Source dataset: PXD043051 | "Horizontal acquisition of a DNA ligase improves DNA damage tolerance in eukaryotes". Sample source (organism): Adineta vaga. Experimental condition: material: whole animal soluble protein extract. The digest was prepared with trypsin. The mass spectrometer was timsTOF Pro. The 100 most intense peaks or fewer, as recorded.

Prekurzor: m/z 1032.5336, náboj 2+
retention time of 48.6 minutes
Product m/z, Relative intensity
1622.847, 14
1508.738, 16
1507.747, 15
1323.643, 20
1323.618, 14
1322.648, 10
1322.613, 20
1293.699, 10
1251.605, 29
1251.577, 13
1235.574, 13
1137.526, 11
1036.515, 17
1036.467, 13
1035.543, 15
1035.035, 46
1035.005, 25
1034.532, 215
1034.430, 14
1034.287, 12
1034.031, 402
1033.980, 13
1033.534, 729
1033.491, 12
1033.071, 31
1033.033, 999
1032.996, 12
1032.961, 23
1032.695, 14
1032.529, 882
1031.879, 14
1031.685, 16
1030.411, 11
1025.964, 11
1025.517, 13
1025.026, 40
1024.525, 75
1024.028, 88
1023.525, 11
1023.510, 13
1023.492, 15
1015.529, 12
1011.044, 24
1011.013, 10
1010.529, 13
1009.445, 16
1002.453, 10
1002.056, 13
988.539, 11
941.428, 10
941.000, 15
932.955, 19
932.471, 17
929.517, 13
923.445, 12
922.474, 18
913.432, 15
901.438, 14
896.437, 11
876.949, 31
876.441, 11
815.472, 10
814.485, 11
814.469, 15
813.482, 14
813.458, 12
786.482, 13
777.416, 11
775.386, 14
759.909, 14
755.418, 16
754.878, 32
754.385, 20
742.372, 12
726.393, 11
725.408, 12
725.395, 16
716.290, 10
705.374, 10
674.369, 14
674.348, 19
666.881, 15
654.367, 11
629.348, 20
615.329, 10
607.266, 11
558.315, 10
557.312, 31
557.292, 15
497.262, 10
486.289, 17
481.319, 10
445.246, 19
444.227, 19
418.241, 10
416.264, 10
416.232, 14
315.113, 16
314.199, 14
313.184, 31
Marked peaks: 313.184 = b3, 416.232 = a4, 416.264 = y3, 444.227 = b4, 557.312 = b5, 558.315 = b5 iso1, 674.348 = y5, 725.395 = b6-NH3, 726.393 = b6-NH3 iso1, 754.385 = y12 2+, 775.386 = y6, 813.458 = b7, 876.441 = y14 2+, 922.474 = y7, 1010.529 = b9-H2O, 1023.525 = p-H2O 2+, 1024.028 = p-NH3 2+, 1024.525 = p-NH3 2+ iso1, 1025.026 = p-NH3 2+ iso2, 1032.529 = p 2+, 1036.515 = y8, 1251.605 = y10, 1322.648 = y11, 1507.747 = y12, 1508.738 = y12 iso1
Putative IDs:
- AIQMLK[Carbamidomethyl]ANTNFTEEQIR - 0.90
Mods: carbamidomethylation on K6 | Elemental formula: C88H146N26O29S | Error: +2.7 ppm | Explained intensity: 30% | Measured neutral mass: 2063.053 Da | Order not shown by the fragments: A1-Q3, N8-T9, Q15-R17